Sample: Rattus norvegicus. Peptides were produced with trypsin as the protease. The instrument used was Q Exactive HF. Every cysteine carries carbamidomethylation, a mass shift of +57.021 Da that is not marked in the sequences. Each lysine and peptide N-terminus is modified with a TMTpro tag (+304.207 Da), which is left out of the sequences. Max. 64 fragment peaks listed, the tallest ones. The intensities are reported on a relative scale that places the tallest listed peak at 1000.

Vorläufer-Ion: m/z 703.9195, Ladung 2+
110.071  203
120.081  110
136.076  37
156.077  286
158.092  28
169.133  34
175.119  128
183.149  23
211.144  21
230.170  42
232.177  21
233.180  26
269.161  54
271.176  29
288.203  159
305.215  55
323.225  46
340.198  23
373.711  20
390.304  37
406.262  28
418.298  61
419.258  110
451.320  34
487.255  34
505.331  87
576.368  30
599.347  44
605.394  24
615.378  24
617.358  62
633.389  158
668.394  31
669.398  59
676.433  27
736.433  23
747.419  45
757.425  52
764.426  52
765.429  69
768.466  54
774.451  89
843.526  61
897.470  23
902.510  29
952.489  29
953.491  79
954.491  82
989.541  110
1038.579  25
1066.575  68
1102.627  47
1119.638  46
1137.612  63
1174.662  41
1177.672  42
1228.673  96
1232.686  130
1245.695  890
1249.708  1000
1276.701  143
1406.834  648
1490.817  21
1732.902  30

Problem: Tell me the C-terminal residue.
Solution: That is arginine (R).

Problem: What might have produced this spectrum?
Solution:
  LSQPLFELR (confidence 99%)

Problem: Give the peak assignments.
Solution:
120.081: imm(F)
158.092: y1-NH3
175.119: y1
271.176: y2-NH3
288.203: y2
305.215: whole tag
390.304: a1
418.298: b1
487.255: internal PLFE
505.331: b2
605.394: a3
615.378: b3-H2O
633.389: b3
757.425: y6-NH3
774.451: y6
843.526: b5
902.510: y7
989.541: y8
1119.638: b7
1406.834: precursor

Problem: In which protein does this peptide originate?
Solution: Autophagy related 2A (Atg2a, A0A8I6A310), residues 1212 to 1220.

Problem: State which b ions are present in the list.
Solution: b1, b2, b3, b5 and b7.

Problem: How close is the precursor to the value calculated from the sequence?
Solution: Theoretical m/z = 703.9200, thus error = -0.7 ppm.

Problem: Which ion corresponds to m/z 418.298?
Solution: You are looking at b1 at m/z 418.298, which corresponds to the first residue (L), charge 1+.